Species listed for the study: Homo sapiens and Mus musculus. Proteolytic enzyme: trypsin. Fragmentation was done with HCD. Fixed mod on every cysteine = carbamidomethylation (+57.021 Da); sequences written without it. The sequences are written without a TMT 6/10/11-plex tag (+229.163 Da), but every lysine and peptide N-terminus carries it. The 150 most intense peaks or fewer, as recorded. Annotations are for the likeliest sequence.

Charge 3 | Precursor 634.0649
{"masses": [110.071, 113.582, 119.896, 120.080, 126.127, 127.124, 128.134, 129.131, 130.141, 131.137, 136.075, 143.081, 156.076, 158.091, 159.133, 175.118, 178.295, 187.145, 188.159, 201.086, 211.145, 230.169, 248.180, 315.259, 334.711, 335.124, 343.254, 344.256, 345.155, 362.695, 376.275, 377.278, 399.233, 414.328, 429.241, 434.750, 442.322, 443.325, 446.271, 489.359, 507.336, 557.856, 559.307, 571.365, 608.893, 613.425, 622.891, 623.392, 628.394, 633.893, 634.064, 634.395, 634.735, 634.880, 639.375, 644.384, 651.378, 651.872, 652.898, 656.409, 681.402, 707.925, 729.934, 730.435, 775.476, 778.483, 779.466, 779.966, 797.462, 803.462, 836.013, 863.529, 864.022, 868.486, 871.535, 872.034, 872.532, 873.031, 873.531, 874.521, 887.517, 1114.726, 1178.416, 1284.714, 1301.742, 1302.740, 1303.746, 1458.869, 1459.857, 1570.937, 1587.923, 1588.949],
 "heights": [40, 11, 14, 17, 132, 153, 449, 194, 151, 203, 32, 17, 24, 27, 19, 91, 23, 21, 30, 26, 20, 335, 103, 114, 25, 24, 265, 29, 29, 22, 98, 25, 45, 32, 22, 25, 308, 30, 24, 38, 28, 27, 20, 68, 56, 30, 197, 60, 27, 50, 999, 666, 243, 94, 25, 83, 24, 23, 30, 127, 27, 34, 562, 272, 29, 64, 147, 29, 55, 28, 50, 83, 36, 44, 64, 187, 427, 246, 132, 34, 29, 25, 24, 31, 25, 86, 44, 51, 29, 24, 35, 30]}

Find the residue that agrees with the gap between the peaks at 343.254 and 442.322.
A gap of 99.068 fits valine (V), residue mass 99.068.

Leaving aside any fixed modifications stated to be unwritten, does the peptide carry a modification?
Yes. To be listed: oxidation to kynurenine on W5.

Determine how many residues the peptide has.
Length: 13 residues.

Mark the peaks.
- 175.118: y1
- 446.271: y4
- 656.409: y6
- 507.336: y7 2+
- 557.856: y8 2+
- 652.898: y9 2+
- 681.402: y10 2+
- 1458.869: y11
- 729.934: y11 2+
- 779.466: y12 2+
- 343.254: b1
- 442.322: b2
- 887.517: b6
- 622.891: b7 2+
- 778.483: b10 2+
- 863.529: b12 2+
- 158.091: y1-NH3
- 429.241: y4-NH3
- 639.375: y6-NH3
- 644.384: y9-NH3 2+
- 315.259: a1
- 414.328: a2
- 628.394: precursor-NH3 3+
- 634.064: precursor 3+
- 211.145: int. PI
- 345.155: int. PGW[+3.9949]
- 803.462: int. PGW[+3.9949]TK
- 230.169: whole tag
- 126.127: reporter
- 127.124: reporter
- 128.134: reporter
- 129.131: reporter
- 130.141: reporter
- 131.137: reporter
- 344.256: b1 isotope
- 443.325: b2 isotope
- 623.392: b7 2+ isotope
- 634.395: precursor 3+ isotope
- 634.735: precursor 3+ 2nd isotope
- 730.435: y11 2+ isotope
- 779.966: y12 2+ isotope

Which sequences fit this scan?
#1 LVPGW[+3.9949]TKPITIGR | high, 90%

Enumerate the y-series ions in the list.
y1, y4, y6, y7, y8, y9, y10, y11 and y12.